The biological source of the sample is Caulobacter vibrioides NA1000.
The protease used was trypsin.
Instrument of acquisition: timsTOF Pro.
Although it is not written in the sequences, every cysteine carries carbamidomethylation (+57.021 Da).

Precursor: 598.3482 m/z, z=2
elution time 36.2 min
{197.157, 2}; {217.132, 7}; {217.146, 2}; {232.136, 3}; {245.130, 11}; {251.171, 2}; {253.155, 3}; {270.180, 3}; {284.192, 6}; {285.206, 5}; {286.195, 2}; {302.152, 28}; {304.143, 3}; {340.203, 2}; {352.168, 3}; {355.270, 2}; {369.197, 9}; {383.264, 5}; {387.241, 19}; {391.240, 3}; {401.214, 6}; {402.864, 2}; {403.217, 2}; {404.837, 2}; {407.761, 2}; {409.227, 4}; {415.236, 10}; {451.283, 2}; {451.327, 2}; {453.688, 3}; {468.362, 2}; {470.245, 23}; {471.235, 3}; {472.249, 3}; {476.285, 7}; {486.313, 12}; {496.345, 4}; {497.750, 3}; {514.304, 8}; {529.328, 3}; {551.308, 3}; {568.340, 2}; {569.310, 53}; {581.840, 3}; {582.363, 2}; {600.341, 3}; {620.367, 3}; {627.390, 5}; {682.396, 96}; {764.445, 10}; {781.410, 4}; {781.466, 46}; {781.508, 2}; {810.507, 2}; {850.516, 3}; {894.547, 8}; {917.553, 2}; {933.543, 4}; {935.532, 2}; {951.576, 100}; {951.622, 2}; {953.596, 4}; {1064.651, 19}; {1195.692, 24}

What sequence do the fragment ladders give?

Precursor (2+) at m/z 598.3482: neutral mass 1194.682 Da.

With water plus a proton (19.018) as the starting point, the y ladder from the C-terminus reads:
y2 232.136: +213.118 = possibly G + R, or N + V (order not shown)
y3 369.197: +137.061 = H
y4 470.245: +101.048 = T
y5 569.310: +99.065 = V
y6 682.396: +113.086 = L/I
y7 781.466: +99.070 = V
y8 894.547: +113.081 = L/I
y9 951.576: +57.029 = G
y10 1064.651: +113.075 = L/I
From the end of the y ladder to the whole peptide (MH+): 131.04 = M

b series read N-terminus first; origin at a proton (1.007):
b2 245.130: +244.123 = possibly F + P, or L/I + M (order not shown)
b3 302.152: +57.022 = G
b4 415.236: +113.084 = L/I
b5 514.304: +99.068 = V
b6 627.390: +113.086 = L/I

Partial sequence: MLGLVLVTH{213.118}. Mass does not tell L from I, so L stands for either.

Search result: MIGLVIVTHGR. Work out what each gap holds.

Gap 213.118 -> GR (213.123)
Total: 1194.691 Da calculated, 1194.682 Da from the precursor.

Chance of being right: 99%
Fragment annotation: 232.136 [y2], 369.197 [y3], 470.245 [y4], 569.310 [y5], 682.396 [y6], 781.466 [y7], 391.240 [y7^2+], 894.547 [y8], 951.576 [y9], 476.285 [y9^2+], 1064.651 [y10], 245.130 [b2], 302.152 [b3], 415.236 [b4], 514.304 [b5], 627.390 [b6], 352.168 [y3-NH3], 551.308 [y5-H2O], 764.445 [y7-NH3], 387.241 [a4], 1195.692 [parent], 270.180 [internal GLV], 383.264 [internal IGLV]